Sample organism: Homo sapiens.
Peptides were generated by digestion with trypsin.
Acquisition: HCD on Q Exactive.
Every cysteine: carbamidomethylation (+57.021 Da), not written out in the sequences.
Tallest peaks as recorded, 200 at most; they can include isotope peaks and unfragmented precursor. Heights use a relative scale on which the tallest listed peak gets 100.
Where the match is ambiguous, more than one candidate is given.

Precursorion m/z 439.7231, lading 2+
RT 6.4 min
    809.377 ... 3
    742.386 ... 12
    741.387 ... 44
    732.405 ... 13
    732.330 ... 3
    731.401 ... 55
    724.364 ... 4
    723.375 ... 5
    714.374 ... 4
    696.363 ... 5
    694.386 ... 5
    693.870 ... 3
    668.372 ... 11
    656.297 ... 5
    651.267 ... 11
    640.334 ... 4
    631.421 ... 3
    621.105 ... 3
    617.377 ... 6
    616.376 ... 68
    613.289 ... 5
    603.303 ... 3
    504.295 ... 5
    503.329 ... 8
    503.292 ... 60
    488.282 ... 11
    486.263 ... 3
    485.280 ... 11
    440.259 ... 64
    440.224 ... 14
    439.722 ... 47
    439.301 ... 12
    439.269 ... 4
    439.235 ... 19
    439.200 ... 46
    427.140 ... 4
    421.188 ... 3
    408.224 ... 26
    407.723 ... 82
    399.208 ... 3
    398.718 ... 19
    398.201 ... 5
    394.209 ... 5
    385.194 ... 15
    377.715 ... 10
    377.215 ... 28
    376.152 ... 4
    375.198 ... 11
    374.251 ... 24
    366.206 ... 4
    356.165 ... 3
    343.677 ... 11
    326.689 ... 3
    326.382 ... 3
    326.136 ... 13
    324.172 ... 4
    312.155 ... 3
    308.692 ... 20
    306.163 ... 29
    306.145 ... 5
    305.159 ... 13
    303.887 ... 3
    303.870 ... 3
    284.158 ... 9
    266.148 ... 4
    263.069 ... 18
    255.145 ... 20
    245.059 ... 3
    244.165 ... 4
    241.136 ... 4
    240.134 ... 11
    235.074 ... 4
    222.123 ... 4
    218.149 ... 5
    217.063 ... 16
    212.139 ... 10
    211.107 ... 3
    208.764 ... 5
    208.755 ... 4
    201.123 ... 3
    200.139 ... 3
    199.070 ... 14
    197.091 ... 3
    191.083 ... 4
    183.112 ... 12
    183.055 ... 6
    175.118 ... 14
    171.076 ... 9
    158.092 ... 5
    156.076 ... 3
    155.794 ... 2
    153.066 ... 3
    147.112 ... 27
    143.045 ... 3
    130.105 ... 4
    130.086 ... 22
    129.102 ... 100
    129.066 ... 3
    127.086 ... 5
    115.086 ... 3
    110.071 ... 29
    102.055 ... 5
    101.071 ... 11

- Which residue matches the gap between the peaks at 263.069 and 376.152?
  The match is leucine or isoleucine (L/I): gap 113.083, residue mass 113.084.

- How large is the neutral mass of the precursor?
  877.432 Da, calculated as (m/z − 1.00728) × 2.

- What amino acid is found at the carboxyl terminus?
  Lysine, K.

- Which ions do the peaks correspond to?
  147.11: y1, 218.15: y2, 374.25: y3, 503.29: y4, 616.38: y5, 308.69: y5^2, 731.40: y6, 366.21: y6^2, 263.07: b2, 376.15: b3, 732.33: b6, 129.10: y1-H2O, 130.09: y1-NH3, 200.14: y2-H2O, 201.12: y2-NH3, 485.28: y4-H2O, 486.26: y4-NH3, 714.37: y6-NH3, 199.07: b2-CH4SO, 245.06: b2-H2O, 312.16: b3-CH4SO, 235.07: a2, 407.72: p-CH4SO^2, 439.72: p^2, 102.06: immonium E, 130.11: y1-H2O+i, 408.22: p-CH4SO^2+i, 440.22: p^2+i, 504.30: y4+i, 617.38: y5+i, 732.41: y6+i

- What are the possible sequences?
  M(+15.99)DLERAK
Est. probability: 0.99

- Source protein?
  Myosin-2 (MYH2, Q9UKX2), residues 1052 to 1058 (not unique: other genes encoding it, 5).

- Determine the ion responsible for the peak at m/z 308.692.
  For m/z 308.692, the assignment is y5^2: the last 5 residues (LERAK), charge 2+.

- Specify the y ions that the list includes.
  y1, y2, y3, y4, y5 and y6.

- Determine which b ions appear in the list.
  b2, b3 and b6.